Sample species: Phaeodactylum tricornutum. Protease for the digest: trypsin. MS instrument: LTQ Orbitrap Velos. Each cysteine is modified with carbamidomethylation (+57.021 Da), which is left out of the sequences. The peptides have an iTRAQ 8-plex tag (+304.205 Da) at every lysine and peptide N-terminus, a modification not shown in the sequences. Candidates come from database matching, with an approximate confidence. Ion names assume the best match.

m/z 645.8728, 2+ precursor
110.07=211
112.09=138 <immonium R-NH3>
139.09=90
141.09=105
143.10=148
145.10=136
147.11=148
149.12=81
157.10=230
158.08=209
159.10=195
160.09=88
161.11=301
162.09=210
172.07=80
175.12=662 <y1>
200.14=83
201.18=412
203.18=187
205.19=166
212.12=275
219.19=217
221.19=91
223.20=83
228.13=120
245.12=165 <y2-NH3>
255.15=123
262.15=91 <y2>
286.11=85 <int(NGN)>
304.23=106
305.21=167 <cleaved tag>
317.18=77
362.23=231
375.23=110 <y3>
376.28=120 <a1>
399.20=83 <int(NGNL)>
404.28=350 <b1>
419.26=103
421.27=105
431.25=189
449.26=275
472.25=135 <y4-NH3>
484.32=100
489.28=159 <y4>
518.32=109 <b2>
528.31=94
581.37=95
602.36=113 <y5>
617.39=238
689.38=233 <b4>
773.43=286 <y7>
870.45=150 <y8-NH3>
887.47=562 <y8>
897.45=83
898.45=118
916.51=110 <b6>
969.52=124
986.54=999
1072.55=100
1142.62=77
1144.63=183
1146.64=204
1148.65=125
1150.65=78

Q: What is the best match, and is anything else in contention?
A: VNGNLNLSR
Reliability: 99%

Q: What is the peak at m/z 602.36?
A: It is y5 at m/z 602.36: the last 5 residues (LNLSR), charge 1+.

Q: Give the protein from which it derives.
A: protein-serine/threonine phosphatase (PHATR_13365, B5Y3F6), residues 189 to 197.